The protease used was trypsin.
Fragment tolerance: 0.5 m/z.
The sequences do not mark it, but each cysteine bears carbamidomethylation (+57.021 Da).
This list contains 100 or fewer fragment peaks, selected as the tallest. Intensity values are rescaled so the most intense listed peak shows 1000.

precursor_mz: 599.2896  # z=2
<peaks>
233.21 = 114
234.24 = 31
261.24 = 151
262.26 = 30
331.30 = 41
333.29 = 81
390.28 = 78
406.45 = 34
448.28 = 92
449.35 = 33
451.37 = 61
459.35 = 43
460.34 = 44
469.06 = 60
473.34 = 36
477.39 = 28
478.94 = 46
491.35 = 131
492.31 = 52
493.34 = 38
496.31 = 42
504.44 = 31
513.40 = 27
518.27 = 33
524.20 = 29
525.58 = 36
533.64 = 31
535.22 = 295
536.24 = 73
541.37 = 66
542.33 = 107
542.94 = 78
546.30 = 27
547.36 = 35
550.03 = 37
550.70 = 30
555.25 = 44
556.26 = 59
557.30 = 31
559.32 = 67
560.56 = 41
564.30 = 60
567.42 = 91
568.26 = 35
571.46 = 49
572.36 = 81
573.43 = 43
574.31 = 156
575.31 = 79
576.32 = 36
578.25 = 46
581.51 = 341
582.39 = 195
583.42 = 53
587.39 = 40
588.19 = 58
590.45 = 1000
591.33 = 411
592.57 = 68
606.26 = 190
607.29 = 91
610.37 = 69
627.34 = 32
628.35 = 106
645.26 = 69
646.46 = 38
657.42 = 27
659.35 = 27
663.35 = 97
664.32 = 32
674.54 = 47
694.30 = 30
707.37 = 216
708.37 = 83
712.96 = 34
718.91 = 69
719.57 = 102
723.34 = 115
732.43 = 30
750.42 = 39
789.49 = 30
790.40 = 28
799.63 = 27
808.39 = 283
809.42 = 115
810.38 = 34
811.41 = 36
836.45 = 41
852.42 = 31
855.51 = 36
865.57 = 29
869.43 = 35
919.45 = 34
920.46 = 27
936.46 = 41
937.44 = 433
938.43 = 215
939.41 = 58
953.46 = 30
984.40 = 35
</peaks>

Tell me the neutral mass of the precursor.
1196.565 Da; that is (m/z − 1.00728) times 2.

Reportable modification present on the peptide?
No, nothing to report.

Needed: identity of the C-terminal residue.
R, that is, arginine.

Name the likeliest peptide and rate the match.
1. FLETTASDTGR: secure, 99%

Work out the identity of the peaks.
590.45 (prec-H2O^2) | 937.44 (y9) | 535.22 (y5) | 808.39 (y8) | 707.37 (y7) | 938.43 (y9 iso1) | 606.26 (y6) | 574.31 (b5-H2O) | 261.24 (b2) | 491.35 (b4) | 809.42 (y8 iso1) | 233.21 (a2) | 663.35 (b6) | 448.28 (y4) | 607.29 (y6 iso1) | 708.37 (y7 iso1) | 333.29 (y3) | 575.31 (b5-H2O iso1) | 390.28 (b3) | 536.24 (y5 iso1) | 492.31 (b4 iso1) | 750.42 (b7) | 473.34 (b4-H2O) | 919.45 (y9-H2O) | 449.35 (y4 iso1) | 518.27 (y5-NH3) | 664.32 (b6 iso1) | 732.43 (b7-H2O)